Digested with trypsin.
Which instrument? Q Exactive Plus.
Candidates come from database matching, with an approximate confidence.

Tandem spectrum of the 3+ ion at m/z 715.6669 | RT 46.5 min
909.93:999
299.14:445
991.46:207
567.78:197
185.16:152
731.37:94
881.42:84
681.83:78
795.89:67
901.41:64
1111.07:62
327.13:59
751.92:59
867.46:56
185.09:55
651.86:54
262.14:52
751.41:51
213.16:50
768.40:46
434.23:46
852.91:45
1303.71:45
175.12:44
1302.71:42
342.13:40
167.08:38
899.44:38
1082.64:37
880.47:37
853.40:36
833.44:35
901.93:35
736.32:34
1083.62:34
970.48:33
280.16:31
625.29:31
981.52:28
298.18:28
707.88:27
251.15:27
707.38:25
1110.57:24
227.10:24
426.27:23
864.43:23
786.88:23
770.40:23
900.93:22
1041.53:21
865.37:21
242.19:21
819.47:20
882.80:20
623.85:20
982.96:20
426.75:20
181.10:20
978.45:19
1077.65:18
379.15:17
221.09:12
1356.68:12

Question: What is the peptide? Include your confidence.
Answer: YYGGNEVIDRIEC[+57.0215]LC[+57.0215]QR, secure, 99%

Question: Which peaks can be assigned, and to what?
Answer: 175.12 [y1], 736.32 [y5], 865.37 [y6], 978.45 [y7], 567.78 [y8++], 625.29 [y9++], 681.83 [y10++], 731.37 [y11++], 795.89 [y12++], 852.91 [y13++], 881.42 [y14++], 909.93 [y15++], 991.46 [y16++], 327.13 [b2], 786.88 [y12-H2O++], 900.93 [y15-H2O++], 901.41 [y15-NH3++], 982.96 [y16-NH3++], 299.14 [a2], 185.16 [int. VI-CO], 213.16 [int. VI], 221.09 [int. YG]